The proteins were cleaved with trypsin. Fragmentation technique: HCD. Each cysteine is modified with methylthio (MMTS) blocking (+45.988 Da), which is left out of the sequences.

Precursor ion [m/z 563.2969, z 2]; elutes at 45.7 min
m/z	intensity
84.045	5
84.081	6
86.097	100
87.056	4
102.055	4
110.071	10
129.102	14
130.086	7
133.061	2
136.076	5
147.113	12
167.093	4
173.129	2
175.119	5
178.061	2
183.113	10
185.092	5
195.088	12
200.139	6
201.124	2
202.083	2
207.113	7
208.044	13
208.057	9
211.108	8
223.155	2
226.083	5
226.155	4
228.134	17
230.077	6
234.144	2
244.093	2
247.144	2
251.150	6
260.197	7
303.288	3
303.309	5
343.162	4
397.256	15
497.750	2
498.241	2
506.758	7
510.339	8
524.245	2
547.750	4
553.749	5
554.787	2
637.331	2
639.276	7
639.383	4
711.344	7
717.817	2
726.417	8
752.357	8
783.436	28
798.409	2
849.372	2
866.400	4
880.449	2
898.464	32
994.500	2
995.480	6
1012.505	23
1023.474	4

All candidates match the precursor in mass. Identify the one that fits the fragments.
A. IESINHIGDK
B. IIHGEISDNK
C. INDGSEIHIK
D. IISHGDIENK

Candidate C, INDGSEIHIK.

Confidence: confident, 99%
Peak labels: Imm-L/I at 86.097; y8 at 898.464; y7 at 783.436; y9 at 1012.505; b2 at 228.134; y3 at 397.256; y1-H2O at 129.102; y1 at 147.113; Imm-H at 110.071; y6 at 726.417; b2-NH3 at 211.108; y4 at 510.339; y1-NH3 at 130.086; y9 2+ at 506.758; y2 at 260.197; Imm-K-NH3 at 84.081; int. IH at 251.150; int. ND at 230.077; a2 at 200.139; y9-NH3 at 995.480; Imm-E-H2O at 84.045; b3 at 343.162; b8 at 866.400; y5 at 639.383; Imm-N at 87.056; Imm-E at 102.055; p-NH3 2+ at 554.787; y9-H2O 2+ at 497.750; b8-NH3 at 849.372; y8-H2O at 880.449; int. ND-CO at 202.083; y9-NH3 2+ at 498.241; y9-H2O at 994.500; int. IH-CO at 223.155